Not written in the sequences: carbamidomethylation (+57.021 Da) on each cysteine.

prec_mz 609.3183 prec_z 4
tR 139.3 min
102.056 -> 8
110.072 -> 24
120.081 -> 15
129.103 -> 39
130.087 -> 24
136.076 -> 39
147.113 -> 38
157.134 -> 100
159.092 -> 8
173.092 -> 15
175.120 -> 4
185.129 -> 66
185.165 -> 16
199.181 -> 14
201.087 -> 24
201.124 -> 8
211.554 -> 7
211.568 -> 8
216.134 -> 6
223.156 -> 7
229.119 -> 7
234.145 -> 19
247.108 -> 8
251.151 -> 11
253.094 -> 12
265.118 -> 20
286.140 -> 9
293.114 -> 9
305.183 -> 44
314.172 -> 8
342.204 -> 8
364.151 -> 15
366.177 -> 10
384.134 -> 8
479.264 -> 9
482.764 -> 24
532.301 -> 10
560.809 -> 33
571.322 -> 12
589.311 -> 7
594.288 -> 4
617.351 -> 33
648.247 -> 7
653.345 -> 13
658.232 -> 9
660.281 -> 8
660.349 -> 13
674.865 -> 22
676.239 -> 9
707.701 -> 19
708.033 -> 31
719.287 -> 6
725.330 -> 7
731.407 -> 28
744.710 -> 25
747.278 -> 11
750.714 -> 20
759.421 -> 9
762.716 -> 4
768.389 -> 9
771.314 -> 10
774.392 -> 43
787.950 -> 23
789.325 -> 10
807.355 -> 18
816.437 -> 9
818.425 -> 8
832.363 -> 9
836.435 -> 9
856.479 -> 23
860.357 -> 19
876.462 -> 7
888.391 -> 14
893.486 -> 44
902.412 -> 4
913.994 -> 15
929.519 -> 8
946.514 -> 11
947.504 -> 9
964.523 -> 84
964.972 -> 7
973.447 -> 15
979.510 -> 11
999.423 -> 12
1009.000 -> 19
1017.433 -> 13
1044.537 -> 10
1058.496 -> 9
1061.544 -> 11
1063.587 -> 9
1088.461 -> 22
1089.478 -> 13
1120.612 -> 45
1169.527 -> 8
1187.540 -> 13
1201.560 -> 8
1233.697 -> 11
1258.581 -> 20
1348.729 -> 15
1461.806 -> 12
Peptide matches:
1) IAEYMN[Deamidated]HLIDIGVAGFRIDASK: about even
2) IAEYMN[Deamidated]HLIDIGVAGFRLDASK: about even
Leucine and isoleucine cannot be told apart here.
What each peak is under the best match: immonium E at 102.056; immonium H at 110.072; immonium F at 120.081; y1-18 at 129.103; y1-17 at 130.087; immonium Y at 136.076; y1 at 147.113; a2 at 157.134; internal AE-28 at 173.092; b2 at 185.129; internal AE at 201.087; internal ID-28 at 201.124; y2-18 at 216.134; internal HL-28 at 223.156; internal ID at 229.119; y2 at 234.145; internal HL at 251.151; internal N[Deamidated]H at 253.094; internal EY-28 at 265.118; internal DIG at 286.140; internal EY at 293.114; y3 at 305.183; b3 at 314.172; internal LID at 342.204; internal AEY at 364.151; internal N[Deamidated]HL at 366.177; internal MN[Deamidated]H at 384.134; internal N[Deamidated]HLI at 479.264; y9^2 at 482.764; y10^2 at 532.301; y11^2 at 560.809; y16^3 at 571.322; y12^2 at 617.351; y18^3 at 653.345; y13^2 at 674.865; y19^3 at 707.701; y19^3 M+1 at 708.033; y14^2 at 731.407; y20^3 at 750.714; y21^3 at 774.392; y15^2 at 787.950; a7 at 832.363; y16^2 at 856.479; b7 at 860.357; y8-17 at 876.462; y8 at 893.486; y17^2 at 913.994; y9-18 at 946.514; y9-17 at 947.504; y9 at 964.523; b8 at 973.447; y18^2 at 979.510; y10 at 1063.587; y11 at 1120.612; b10 at 1201.560; y12 at 1233.697; y13 at 1348.729; y14 at 1461.806

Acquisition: The sample originates from Homo sapiens. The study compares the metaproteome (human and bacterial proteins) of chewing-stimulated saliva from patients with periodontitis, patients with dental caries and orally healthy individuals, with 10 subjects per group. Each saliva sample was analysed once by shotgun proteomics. Proteins were subjected to digestion with trypsin. The data were collected using HCD fragmentation.